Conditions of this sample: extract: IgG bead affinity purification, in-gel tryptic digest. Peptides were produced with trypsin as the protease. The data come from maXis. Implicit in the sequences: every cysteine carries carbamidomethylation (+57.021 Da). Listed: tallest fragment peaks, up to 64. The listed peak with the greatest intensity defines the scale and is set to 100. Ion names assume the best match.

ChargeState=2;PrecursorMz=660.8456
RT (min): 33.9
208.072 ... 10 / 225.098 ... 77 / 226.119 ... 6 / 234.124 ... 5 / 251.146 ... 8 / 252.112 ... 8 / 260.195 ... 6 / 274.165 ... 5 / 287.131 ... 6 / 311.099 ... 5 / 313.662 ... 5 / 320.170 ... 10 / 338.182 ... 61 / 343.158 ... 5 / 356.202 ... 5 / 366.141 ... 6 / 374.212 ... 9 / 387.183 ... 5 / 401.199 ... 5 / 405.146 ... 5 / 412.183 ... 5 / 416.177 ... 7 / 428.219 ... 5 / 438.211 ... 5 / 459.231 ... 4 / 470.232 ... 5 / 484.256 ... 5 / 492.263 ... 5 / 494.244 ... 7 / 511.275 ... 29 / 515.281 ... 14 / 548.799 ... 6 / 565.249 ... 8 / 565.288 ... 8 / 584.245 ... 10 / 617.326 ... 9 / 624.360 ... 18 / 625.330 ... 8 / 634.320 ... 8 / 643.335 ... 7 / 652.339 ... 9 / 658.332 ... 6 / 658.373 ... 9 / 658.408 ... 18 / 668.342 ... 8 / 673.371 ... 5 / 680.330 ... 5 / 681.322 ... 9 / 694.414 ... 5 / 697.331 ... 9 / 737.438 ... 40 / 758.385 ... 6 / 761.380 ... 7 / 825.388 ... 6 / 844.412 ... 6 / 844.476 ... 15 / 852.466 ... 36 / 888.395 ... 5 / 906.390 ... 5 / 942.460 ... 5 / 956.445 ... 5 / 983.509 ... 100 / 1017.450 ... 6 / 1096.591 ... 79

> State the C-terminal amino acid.
Arginine (R)

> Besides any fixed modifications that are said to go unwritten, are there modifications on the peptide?
No.

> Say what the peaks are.
983.509 y8; 1096.591 y9; 225.098 b2; 338.182 b3; 737.438 y6; 852.466 y7; 511.275 y4; 624.360 y5; 584.245 b5; 320.170 b3-H2O; 374.212 y3; 617.326 y10++; 652.339 parent-NH3++; 697.331 b6; 494.244 y4-NH3; 548.799 y9++; 356.202 y3-H2O; 492.263 y8++

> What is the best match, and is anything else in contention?
SHLMDLLHAQR
P(correct): 99%

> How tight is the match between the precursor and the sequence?
Referenced to the computed m/z of 660.8457, the error is -0.1 ppm.

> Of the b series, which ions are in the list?
b2, b3, b5 and b6.